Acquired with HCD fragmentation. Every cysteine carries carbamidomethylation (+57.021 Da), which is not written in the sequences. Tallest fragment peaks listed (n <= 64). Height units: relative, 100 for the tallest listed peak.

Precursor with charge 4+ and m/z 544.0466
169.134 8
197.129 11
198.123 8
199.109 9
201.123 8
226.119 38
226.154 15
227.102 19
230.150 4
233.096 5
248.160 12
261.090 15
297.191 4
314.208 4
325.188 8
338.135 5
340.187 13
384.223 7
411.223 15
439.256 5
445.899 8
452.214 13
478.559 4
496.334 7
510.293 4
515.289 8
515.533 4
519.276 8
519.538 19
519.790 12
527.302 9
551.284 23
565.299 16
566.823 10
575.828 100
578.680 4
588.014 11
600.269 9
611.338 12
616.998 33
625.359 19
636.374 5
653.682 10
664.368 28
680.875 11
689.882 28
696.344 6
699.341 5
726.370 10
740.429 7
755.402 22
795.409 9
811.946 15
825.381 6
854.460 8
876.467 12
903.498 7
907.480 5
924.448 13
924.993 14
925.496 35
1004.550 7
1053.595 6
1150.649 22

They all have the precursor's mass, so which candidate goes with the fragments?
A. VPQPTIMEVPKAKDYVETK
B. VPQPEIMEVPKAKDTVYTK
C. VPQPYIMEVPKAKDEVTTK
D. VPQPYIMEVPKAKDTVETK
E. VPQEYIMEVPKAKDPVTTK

Best fit: B
Matching the b and y ions to the spectrum gives 7 for A, 25 for B, 7 for C, 7 for D and 5 for E.

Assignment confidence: confident, 99%
Assignments:
- 248.160: y2
- 411.223: y3
- 510.293: y4
- 611.338: y5
- 726.370: y6
- 854.460: y7
- 925.496: y8
- 1053.595: y9
- 527.302: y9++
- 1150.649: y10
- 575.828: y10++
- 384.223: y10+++
- 625.359: y11++
- 689.882: y12++
- 755.402: y13++
- 811.946: y14++
- 876.467: y15++
- 924.993: y16++
- 616.998: y16+++
- 519.276: y18++++
- 197.129: b2
- 325.188: b3
- 551.284: b5
- 664.368: b6
- 795.409: b7
- 924.448: b8
- 230.150: y2-H2O
- 566.823: y10-H2O++
- 680.875: y12-H2O++
- 169.134: a2
- 297.191: a3
- 636.374: a6
- 198.123: internal PQ-CO
- 199.109: internal PE-CO
- 201.123: internal TV
- 226.119: internal PQ
- 226.154: internal PK
- 227.102: internal PE
- 233.096: internal ME-CO
- 261.090: internal ME
- 340.187: internal PEI
- 452.214: internal PQPE
- 565.299: internal PQPEI
- 600.269: internal PEIME
- 696.344: internal PQPEIM
- 699.341: internal PEIMEV